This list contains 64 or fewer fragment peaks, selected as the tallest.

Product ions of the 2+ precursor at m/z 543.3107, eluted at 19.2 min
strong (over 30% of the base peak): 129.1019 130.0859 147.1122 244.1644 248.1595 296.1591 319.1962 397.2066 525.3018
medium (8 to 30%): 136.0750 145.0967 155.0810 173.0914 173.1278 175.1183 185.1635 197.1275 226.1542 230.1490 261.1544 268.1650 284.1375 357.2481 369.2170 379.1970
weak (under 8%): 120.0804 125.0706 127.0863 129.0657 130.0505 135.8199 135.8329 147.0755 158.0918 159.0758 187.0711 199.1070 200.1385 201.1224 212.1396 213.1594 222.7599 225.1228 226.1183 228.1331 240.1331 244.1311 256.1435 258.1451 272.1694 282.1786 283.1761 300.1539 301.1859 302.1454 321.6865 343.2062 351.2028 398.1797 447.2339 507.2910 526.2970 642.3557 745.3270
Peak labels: {"y1-H2O": 129.1019, "y1-NH3": 130.0859, "y1": 147.1122, "a2": 159.0758, "b2": 187.0711, "internal GIP": 268.1650, "b3": 300.1539, "b4-H2O": 379.1970, "b4": 397.2066, "b5-H2O": 507.2910, "b5": 525.3018}
Top candidate: EGIPKTEAIK
Match confidence: low
Precursor neutral mass: 1084.607 Da

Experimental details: The analysed material came from Mus musculus. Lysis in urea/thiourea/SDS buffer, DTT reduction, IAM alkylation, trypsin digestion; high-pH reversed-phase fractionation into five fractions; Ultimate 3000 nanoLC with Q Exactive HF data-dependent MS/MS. Conditions of this sample: material: male germ cells; fraction: fraction 1. The proteins underwent trypsin digestion. Fragmentation was carried out by HCD, with Q Exactive HF as the instrument.